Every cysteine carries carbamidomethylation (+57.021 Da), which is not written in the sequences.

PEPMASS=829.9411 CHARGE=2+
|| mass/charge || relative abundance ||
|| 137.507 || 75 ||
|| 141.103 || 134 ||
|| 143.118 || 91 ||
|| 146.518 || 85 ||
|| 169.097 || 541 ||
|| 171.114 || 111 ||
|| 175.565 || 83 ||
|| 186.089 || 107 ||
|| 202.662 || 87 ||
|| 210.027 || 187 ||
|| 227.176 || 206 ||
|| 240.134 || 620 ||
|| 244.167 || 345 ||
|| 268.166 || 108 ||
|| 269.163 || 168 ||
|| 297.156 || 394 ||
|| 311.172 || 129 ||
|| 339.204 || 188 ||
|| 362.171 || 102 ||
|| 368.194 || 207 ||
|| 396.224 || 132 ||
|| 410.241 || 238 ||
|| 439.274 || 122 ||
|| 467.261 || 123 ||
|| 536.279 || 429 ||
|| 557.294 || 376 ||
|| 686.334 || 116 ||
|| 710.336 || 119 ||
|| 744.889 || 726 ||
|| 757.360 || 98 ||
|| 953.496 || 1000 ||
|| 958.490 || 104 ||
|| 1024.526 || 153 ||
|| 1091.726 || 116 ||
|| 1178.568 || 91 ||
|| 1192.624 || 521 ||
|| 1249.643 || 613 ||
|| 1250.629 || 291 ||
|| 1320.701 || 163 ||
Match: VAPAAGPAAPVAEPSEPK, 99%
Mods: none
Molecular formula: C74H119N19O24
Theoretical neutral mass: 1657.8675 Da
Precursor mass error: +0.1 ppm
Bonds covered: 10 of 17
From protein: Uncharacterized protein (AXG93_1200s1510, A0A176WJS4)
Location: 2-19
Organism: Marchantia polymorpha
Residues the ladder does not order: V1-A2, P7-A8, P10-A12, P14-E16, P17-K18
Annotation:
y9+	953.50
y16++	744.89
APA internal	240.13
y13+	1249.64
AP internal	169.10
y12+	1192.62
PAAG internal	297.16
y5+	557.29
y2+	244.17
b5+	410.24
b4+	339.20
y10+	1024.53
AP-CO internal	141.10
APAA internal	311.17
b6+	467.26
y6+	686.33
b2+	171.11
b3+	268.17
a2+	143.12

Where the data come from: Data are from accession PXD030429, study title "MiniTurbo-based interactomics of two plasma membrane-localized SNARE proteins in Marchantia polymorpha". Organism(s): Marchantia polymorpha. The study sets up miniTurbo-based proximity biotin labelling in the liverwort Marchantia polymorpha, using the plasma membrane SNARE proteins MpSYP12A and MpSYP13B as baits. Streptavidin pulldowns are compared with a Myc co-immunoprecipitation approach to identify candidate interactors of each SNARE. Digestion: trypsin. MS/MS on Q Exactive, fragmentation by HCD.